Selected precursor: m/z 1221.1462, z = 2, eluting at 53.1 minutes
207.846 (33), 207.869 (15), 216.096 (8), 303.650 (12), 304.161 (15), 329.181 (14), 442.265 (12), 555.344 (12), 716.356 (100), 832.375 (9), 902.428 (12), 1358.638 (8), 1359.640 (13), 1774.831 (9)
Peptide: NTILILTSNLGSQAIADPSLDER (good)
Formula: C104H177N29O38
Calculated mass: 2440.2809 Da
Explained intensity: 71%
Backbone bonds with an ion: 8 of 22
From protein: Chaperone protein ClpB (clpB, A0A9R0P8C6)
Observed mass: 2440.278 Da
Stretches of unproven order: N1-T2, L6-L10, G11-I15, A16-D17, P18-D21, E22-R23
Identified fragments: 716.356 [y6], 304.161 [y2], 329.181 [b3], 1359.640 [y13 13C], 442.265 [b4], 902.428 [y8], 555.344 [b5], 1358.638 [y13], 216.096 [b2]

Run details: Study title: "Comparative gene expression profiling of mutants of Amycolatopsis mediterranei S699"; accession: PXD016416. Material from Amycolatopsis mediterranei S699 was analysed. Recorded for this sample: material: cells. The proteins had been digested by trypsin. Acquisition was done on Q Exactive.